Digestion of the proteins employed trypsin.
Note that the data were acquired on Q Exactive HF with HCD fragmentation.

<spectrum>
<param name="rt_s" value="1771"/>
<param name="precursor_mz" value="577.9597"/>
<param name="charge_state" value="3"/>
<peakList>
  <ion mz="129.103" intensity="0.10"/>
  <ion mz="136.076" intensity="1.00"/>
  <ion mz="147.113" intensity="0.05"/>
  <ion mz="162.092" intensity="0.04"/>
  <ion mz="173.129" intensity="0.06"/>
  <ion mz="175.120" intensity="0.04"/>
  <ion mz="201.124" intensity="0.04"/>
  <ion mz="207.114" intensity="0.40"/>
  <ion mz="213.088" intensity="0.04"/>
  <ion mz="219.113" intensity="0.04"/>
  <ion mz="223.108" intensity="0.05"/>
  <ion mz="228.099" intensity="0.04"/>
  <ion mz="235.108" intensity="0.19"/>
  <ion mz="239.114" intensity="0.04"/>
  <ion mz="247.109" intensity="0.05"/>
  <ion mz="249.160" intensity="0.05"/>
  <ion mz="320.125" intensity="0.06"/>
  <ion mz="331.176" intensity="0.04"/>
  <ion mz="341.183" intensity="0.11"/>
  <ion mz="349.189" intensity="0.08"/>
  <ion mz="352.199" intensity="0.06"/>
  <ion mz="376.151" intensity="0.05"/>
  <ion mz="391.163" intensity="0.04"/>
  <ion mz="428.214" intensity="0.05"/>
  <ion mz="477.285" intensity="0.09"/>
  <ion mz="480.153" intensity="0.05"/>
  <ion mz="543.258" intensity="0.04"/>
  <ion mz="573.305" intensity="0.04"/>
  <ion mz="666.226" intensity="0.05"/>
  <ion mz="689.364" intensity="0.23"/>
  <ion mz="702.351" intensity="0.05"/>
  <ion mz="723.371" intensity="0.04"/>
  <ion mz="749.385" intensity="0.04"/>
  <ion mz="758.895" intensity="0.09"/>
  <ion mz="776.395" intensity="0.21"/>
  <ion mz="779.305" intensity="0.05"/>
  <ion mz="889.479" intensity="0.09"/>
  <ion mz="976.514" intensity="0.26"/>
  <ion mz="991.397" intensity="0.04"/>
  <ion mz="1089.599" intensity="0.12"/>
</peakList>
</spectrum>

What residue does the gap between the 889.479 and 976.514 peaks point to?
The spacing of 87.035 matches serine (S), whose residue mass is 87.032.

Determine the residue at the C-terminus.
It is lysine (K).

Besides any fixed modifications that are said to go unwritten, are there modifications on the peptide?
Yes, the following: oxidation on W14.

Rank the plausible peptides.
{"YAASSYLSLSPDKW[+15.9949]K": "90%"}

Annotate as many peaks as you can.
129.103 is y1-H2O+, 136.076 is Imm-Y, 147.113 is y1+, 173.129 is internal LS-CO, 201.124 is internal LS, 207.114 is a2+, 213.088 is internal PD, 235.108 is b2+, 331.176 is y2-H2O+, 341.183 is internal PDK, 349.189 is y2+, 428.214 is internal SPDK, 477.285 is y3+, 543.258 is internal PDKW[+15.9949], 689.364 is y5+, 749.385 is y13++, 776.395 is y6+, 889.479 is y7+, 976.514 is y8+, 1089.599 is y9+

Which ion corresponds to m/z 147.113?
Ion y1+ is the peak at m/z 147.113: the last residue (K), charge 1+.

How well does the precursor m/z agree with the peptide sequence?
Taking 577.9578 as the calculated m/z, the error equals +3.3 ppm.

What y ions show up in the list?
y1, y2, y3, y5, y6, y7, y8, y9 and y13.